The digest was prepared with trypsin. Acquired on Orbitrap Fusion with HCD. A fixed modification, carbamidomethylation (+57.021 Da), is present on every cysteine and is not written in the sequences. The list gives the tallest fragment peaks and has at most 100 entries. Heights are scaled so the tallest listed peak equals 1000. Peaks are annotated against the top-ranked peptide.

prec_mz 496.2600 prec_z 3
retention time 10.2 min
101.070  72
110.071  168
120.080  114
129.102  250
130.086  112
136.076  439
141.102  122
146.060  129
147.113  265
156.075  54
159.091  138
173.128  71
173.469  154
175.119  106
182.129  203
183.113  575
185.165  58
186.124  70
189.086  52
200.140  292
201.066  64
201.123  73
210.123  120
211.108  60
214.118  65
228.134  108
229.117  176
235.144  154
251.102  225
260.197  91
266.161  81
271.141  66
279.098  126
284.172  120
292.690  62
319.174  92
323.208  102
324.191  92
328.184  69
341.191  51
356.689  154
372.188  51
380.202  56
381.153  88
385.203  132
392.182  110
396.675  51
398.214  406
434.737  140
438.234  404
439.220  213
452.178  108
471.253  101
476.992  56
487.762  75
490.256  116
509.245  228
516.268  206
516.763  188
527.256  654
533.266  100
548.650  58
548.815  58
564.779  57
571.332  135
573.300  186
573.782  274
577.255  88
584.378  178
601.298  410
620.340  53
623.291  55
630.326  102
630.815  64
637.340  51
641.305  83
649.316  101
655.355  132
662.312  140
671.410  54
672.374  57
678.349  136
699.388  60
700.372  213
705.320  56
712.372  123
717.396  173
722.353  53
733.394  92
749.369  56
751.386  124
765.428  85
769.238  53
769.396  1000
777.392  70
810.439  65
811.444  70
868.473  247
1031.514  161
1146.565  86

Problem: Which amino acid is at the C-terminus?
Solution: K, that is, lysine.

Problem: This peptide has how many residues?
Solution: Length: 12 residues.

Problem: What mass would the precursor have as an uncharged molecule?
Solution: A neutral mass of 1485.758 Da follows from (m/z − 1.00728) × 3.

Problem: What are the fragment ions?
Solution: 101.070 is a1, 110.071 is imm H, 129.102 is y1-H2O, 130.086 is y1-NH3, 136.076 is imm Y, 147.113 is y1, 200.140 is a2, 201.123 is internal LD-CO, 210.123 is b2-H2O, 211.108 is b2-NH3, 228.134 is b2, 229.117 is internal LD, 251.102 is internal DY-CO, 266.161 is y2-H2O, 279.098 is internal DY, 284.172 is y2, 323.208 is b3-H2O, 324.191 is b3-NH3, 328.184 is internal VLD, 341.191 is y3, 372.188 is internal K[GG]E, 380.202 is y4-H2O, 381.153 is internal EGGH, 385.203 is y6++, 392.182 is internal LDY, 398.214 is y4, 434.737 is y7++, 438.234 is b4-H2O, 439.220 is b4-NH3, 471.253 is internal VK[GG]E, 490.256 is parent-H2O+++, 509.245 is y5-H2O, 516.268 is y8++, 527.256 is y5, 564.779 is b9-H2O++, 573.782 is y9++, 601.298 is b5-H2O, 630.326 is y10++, 662.312 is b11-NH3++, 700.372 is b6-H2O, 751.386 is y6-H2O, 769.396 is y6, 868.473 is y7, 1031.514 is y8, 1146.565 is b9

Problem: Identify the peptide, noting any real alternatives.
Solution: QVLDYVK[GG]EGGHK
Est. probability: 0.99